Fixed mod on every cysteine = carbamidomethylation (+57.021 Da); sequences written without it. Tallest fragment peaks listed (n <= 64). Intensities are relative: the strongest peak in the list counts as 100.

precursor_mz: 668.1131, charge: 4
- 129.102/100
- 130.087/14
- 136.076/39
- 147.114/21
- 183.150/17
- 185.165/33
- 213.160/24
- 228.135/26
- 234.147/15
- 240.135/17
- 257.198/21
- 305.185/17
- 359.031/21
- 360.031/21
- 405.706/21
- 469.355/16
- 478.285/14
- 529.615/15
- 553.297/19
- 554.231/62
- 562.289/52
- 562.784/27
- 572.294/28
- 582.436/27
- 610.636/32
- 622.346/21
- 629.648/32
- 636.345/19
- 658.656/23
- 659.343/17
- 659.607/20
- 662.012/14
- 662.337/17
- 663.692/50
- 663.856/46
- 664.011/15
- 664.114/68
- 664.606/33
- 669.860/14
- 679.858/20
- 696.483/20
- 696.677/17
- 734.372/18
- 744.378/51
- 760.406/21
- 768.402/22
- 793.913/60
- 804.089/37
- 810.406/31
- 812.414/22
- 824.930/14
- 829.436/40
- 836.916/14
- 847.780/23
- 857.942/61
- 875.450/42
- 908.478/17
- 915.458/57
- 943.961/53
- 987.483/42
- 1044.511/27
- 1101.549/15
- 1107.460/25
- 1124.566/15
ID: KKLVINSGN(+0.98)GAVEDRKPSGLNGEASK (99%)
Formula: C112H193N35O40
Explained intensity: 56%
Bonds covered: 16 of 25
From protein: CD44 antigen (CD44, P16070)
Protein's organism: Homo sapiens
Stretches of unproven order: L3-V4, R15-E23
Matched peaks: 129.102 [b2²⁺] | 130.087 [y1-NH3] | 147.114 [y1] | 185.165 [LV-CO internal] | 213.160 [LV internal] | 228.135 [IN internal] | 234.147 [y2] | 257.198 [b2] | 305.185 [y3] | 469.355 [b4] | 478.285 [b9²⁺] | 529.615 [y15³⁺] | 553.297 [y16³⁺] | 572.294 [y17³⁺] | 582.436 [b5] | 610.636 [y18³⁺] | 622.346 [y12²⁺] | 629.648 [y19³⁺] | 658.656 [y20³⁺] | 663.856 [precursor-NH3⁴⁺] | 679.858 [y13²⁺] | 696.483 [b6] | 696.677 [y21³⁺] | 734.372 [y22³⁺] | 744.378 [y14²⁺] | 793.913 [y15²⁺] | 829.436 [y16²⁺] | 847.780 [y25³⁺] | 857.942 [y17²⁺] | 915.458 [y18²⁺] | 943.961 [y19²⁺] | 987.483 [y20²⁺] | 1044.511 [y21²⁺]

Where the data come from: The sample comes from Homo sapiens. Experimental condition: strain: HCC1143; material: cells; extract: HLA class I bound peptides (immunoprecipitation); method: Q Exactive. Peptide fragmentation: HCD.